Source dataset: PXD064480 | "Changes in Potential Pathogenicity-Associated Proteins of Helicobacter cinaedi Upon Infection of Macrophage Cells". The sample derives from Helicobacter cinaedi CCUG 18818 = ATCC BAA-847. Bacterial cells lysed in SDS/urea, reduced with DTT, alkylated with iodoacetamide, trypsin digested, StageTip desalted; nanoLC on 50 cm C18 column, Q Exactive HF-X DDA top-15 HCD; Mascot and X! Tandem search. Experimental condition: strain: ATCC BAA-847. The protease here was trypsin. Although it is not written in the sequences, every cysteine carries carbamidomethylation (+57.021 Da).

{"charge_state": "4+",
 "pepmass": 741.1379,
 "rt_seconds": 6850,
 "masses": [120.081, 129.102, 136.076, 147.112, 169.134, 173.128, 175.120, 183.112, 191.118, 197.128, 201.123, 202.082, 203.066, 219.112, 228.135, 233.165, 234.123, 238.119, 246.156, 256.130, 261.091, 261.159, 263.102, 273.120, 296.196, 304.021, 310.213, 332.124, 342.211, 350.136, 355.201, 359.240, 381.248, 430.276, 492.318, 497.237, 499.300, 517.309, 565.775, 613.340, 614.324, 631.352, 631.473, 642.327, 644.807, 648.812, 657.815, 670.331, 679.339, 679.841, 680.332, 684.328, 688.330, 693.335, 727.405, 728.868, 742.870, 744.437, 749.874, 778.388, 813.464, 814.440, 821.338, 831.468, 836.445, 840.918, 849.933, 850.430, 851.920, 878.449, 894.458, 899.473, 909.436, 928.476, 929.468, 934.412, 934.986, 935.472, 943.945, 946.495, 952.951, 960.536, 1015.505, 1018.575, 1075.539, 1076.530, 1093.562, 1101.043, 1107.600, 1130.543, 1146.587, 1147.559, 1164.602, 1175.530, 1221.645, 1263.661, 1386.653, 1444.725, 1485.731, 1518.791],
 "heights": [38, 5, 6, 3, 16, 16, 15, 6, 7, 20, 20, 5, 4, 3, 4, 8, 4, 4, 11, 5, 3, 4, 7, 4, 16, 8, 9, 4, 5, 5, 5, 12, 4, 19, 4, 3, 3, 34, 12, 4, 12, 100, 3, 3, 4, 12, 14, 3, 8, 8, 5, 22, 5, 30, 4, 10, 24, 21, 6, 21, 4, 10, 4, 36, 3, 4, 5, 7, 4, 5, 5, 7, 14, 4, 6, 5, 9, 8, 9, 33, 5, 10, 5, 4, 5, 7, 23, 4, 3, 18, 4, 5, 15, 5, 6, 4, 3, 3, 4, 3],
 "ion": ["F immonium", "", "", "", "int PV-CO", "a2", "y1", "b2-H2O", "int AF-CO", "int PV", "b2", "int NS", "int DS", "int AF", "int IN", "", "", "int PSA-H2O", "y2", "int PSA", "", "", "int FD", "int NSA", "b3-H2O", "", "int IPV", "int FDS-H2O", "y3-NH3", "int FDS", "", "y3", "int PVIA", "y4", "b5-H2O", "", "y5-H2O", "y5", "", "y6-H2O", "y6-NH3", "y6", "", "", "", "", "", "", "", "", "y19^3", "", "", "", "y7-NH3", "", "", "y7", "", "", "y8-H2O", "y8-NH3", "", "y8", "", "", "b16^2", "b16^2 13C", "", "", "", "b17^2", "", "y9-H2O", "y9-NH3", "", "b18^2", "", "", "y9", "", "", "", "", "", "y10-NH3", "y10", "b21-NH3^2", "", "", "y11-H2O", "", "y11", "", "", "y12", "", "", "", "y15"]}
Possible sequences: {"LSIPVIATQHMHDPSAVAFDSINSALAR": "high"}
Modifications: none | Molecular formula: C130H209N37O40S | Intensity explained: 63% | Bond coverage: 15 of 27 | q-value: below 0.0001 | Source protein: Signal recognition particle receptor FtsY (ftsY, A0AAI8ML72) | Measured neutral mass: 2960.522 Da | Order taken from the database: L1-S2, I3-Q9, H10-D13, P14-A16